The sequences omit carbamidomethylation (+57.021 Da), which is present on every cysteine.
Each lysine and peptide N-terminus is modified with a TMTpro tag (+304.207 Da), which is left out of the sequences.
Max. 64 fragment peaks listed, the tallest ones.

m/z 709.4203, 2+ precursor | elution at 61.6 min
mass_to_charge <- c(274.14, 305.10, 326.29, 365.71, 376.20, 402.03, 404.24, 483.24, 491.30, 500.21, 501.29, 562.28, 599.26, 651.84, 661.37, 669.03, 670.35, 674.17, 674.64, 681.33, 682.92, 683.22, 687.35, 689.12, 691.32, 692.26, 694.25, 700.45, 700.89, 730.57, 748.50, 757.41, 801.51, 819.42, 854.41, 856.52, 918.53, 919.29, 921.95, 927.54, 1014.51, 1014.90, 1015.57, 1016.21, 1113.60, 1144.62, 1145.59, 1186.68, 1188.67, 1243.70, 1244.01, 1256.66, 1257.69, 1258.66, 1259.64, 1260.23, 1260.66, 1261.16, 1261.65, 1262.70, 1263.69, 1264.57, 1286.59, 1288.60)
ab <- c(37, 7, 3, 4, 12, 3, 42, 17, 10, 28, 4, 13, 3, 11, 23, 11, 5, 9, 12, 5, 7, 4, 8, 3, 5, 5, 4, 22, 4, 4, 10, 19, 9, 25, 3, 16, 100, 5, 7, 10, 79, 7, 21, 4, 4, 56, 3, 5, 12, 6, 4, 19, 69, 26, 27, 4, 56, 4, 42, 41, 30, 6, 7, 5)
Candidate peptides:
1. VSAVSAVPEVR | 0.99
Molecular formula: C56[13C]7H109N15[15N]2O19
Error: -0.1 ppm
Matched intensity: 54%
Protein: Cytidylate kinase (cmk, A0A291Q5A8)
Observed mass: 1416.826 Da
Residues whose order the peaks leave open: none
Labelled peaks: [(274.14, "y2"), (376.20, "a1"), (404.24, "b1"), (483.24, "y4-NH3"), (491.30, "b2"), (500.21, "y4"), (501.29, "y4 isotope"), (562.28, "b3"), (599.26, "y5"), (661.37, "b4"), (670.35, "y6"), (700.45, "parent-H2O++"), (748.50, "b5"), (757.41, "y7"), (801.51, "b6-H2O"), (819.42, "b6"), (856.52, "y8"), (918.53, "b7"), (927.54, "y9"), (1014.51, "y10"), (1015.57, "b8"), (1144.62, "b9"), (1145.59, "b9 isotope"), (1243.70, "b10")]

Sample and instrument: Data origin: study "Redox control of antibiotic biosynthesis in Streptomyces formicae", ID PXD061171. The analysed material came from Streptomyces formicae. Experimental condition: material: whole-cell biomass; medium: SFM agar; time: 5 days growth. Proteins were subjected to digestion with trypsin. Measured on Orbitrap Eclipse (CID). Fragment masses are of low resolution, good to about 0.5 m/z.